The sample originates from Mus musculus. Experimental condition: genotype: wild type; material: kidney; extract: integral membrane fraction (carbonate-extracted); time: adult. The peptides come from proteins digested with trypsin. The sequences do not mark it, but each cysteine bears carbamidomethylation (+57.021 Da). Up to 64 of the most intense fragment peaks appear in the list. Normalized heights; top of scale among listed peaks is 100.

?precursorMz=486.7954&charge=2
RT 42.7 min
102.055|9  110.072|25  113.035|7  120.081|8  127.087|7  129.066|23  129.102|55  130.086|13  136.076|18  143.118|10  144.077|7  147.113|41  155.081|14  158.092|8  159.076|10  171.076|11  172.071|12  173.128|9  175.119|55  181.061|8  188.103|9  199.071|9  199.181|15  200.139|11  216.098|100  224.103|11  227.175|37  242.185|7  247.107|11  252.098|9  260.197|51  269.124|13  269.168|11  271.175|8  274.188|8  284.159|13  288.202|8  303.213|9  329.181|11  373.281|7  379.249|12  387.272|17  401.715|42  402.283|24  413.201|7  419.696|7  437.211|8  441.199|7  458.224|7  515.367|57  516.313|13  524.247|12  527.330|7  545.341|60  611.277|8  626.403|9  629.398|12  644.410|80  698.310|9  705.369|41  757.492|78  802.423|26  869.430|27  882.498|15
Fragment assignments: 147.113: y1+, 303.213: y2+, 402.283: y3+, 515.367: y4+, 644.410: y5+, 757.492: y6+, 379.249: y6++, 216.098: b2+, 329.181: b3+, 458.224: b4+, 129.102: y1-H2O+, 130.086: y1-NH3+, 626.403: y5-H2O+, 199.071: b2-NH3+, 441.199: b4-NH3+, 188.103: a2+, 102.055: imm E
Best hit: TNLEIVRK
Conf.: almost certain
PTMs: none
Monoisotopic mass: 971.5764 Da
Precursor error: -0.1 ppm
Protein: Beta-1,3-galactosyl-O-glycosyl-glycoprotein beta-1,6-N-acetylglucosaminyltransferase (Gcnt1, Q09324)
Neutral mass: 971.576 Da
Residues the ladder does not order: T1-N2
Another precursor seems to contribute: NGPCGTVLR/2 at m/z 487.25, with 172.071: b2+, 175.119: y1+, 269.124: b3+, 288.202: y2+, 387.272: y3+, 545.341: y5+, 705.369: y6+, 802.423: y7+